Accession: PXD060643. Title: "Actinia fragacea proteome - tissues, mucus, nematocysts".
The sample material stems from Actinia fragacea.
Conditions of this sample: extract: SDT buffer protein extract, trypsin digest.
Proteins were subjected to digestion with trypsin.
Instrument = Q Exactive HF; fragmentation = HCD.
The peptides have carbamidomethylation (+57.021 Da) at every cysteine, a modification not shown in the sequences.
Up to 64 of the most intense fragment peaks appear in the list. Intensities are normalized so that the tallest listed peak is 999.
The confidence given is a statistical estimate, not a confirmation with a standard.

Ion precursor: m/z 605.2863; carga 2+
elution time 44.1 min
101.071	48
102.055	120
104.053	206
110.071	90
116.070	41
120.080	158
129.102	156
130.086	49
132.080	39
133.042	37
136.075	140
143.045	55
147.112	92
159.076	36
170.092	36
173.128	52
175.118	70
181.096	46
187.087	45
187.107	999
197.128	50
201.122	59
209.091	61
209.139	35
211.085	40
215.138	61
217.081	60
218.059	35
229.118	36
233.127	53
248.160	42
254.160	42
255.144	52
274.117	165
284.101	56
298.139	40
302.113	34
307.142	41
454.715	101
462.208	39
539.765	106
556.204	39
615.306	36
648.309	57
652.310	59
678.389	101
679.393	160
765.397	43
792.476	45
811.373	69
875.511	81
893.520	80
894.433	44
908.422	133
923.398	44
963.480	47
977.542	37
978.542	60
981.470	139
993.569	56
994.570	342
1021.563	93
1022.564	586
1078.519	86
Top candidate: MPSEICMLTK
Match confidence: 0.90
Mods: only the fixed ones; Formula: C50H88N12O16S3; Calculated mass: 1208.5603 Da; Error: -1.9 ppm; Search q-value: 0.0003; Precursor neutral mass: 1208.558 Da; Peptide ends: one end was not made by the enzyme; Order not fixed by the main ion series: C6-L8
Peak annotations:
147.112,y1
248.160,y2
652.310,y5
765.397,y6
894.433,y7
981.470,y8
1078.519,y9
539.765,y9^2
129.102,y1-18
130.086,y1-17
102.055,imm E
104.053,imm M
133.042,imm C(cam)